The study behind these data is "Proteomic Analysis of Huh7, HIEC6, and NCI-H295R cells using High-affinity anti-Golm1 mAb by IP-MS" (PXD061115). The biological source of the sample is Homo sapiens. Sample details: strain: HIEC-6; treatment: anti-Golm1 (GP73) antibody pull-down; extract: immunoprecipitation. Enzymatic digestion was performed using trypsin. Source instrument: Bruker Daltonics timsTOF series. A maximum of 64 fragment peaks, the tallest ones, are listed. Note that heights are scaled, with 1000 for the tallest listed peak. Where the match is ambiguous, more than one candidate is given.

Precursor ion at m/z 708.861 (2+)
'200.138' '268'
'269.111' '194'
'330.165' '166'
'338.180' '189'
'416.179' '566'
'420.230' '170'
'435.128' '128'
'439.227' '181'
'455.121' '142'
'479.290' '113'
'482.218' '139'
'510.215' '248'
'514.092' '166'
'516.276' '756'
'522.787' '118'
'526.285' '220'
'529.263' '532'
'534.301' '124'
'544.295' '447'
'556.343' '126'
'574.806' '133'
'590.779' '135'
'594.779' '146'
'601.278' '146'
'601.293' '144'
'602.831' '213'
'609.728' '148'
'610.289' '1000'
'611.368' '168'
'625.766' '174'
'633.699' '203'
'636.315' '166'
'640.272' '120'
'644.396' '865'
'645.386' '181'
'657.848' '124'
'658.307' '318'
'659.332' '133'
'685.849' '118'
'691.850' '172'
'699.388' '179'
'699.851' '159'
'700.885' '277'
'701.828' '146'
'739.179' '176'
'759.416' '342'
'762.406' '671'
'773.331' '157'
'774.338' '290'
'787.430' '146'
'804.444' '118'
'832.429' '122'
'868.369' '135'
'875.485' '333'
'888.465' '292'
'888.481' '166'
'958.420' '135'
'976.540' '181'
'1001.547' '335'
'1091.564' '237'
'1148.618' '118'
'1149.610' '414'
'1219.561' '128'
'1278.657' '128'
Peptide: (+42.01)-PEFLEDPSVLTK
Conf.: probable, 90%
Not ruled out: none
Modified residues: acetylation on the N-terminus | Share of listed intensity explained: 26% | Protein match: Lamina-associated polypeptide 2, isoform alpha (TMPO, P42166) | Residues: 2-13 | Observed mass: 1415.707 Da | Order taken from the database: P1-E2, P7-K12
Peaks accounted for: 644.40 is y6+ | 759.42 is y7+ | 888.47 is y8+ | 1001.55 is y9+ | 1148.62 is y10+ | 574.81 is y10++ | 269.11 is b2+ | 416.18 is b3+ | 529.26 is b4+ | 658.31 is b5+ | 773.33 is b6+ | 699.85 is parent-H2O++